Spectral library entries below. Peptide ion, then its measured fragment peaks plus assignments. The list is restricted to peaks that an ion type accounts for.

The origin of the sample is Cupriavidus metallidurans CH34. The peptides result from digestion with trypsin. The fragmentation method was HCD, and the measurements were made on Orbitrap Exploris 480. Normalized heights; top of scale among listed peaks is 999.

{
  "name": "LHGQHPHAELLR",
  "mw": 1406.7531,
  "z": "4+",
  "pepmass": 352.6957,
  "mz": [158.092, 175.118, 195.087, 207.124, 223.155, 235.118, 251.150, 271.176, 288.202, 323.146, 369.717, 401.286, 404.202, 418.242, 460.204, 512.318, 530.332, 573.286, 579.313, 601.366, 738.425, 835.472],
  "rel": [176, 999, 239, 601, 191, 690, 494, 236, 743, 433, 654, 725, 298, 406, 378, 232, 450, 133, 121, 979, 389, 363],
  "ion": ["y1-NH3", "y1", "HG internal", "HP-CO internal", "a2", "HP internal", "b2", "y2-NH3", "y2", "HGQ internal", "y6++", "y3", "b7++", "y7++", "HGQH internal", "y4-H2O", "y4", "b5", "y10++", "y5", "y6", "y7"]
}
Confidence in the match: confident